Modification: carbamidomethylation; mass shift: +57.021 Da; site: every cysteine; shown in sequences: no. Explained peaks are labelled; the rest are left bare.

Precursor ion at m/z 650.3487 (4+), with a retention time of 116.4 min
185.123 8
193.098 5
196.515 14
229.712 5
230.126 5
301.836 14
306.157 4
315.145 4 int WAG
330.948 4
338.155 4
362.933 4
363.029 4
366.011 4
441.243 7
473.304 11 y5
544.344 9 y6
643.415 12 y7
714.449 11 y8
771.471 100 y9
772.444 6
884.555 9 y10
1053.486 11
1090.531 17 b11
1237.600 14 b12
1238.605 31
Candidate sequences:
1) ALADTVHPDAVFWAGYLGAVAAALAK: 90%
Theoretical neutral mass: 2597.3642 Da; Precursor error: +0.6 ppm; Intensity explained: 59%; Organism: Sordaria macrospora

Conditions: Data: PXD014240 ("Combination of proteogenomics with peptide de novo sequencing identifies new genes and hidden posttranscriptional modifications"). Sample organism: Sordaria macrospora. Experimental condition: strain: R19027 (wild type); genotype: wild type; genome: PRJNA391581; material: mycelium; time: 7 days; medium: BMM liquid medium; method: trypsin digestion, pH 8. Protease: trypsin.